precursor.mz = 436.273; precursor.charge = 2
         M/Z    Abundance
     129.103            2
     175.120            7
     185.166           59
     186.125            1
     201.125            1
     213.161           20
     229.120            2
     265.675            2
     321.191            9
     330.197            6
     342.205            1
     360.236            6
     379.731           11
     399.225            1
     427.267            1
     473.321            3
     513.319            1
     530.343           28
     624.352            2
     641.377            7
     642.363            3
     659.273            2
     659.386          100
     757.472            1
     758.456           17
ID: LVEGLGKR (0.99)
Calculated mass: 870.5287 Da
Share of listed intensity explained: 98%
Bond coverage: 6 of 7
Measured neutral mass: 870.531 Da
Stretches of unproven order: G6-K7
Assignments: 175.120 is y1, 360.236 is y3, 473.321 is y4, 530.343 is y5, 265.675 is y5(2+), 659.386 is y6, 330.197 is y6(2+), 758.456 is y7, 379.731 is y7(2+), 213.161 is b2, 342.205 is b3, 399.225 is b4, 513.319 is y5-17, 641.377 is y6-18, 642.363 is y6-17, 321.191 is y6-18(2+), 185.166 is a2, 427.267 is parent-18(2+), 186.125 is GK internal, 201.125 is VE-28 internal, 229.120 is VE internal

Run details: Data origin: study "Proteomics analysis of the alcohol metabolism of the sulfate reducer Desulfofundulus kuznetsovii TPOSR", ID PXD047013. Source species: Desulfofundulus sp. TPOSR. Recorded for this sample: strain: TPOSR (DSM 110707); genome: GCF_011393055.1; material: cells; treatment: lactate (20 mM) as electron donor; time: mid-exponential phase. Digestion: trypsin. Fragmentation was carried out by HCD, with Orbitrap Exploris 480 as the instrument.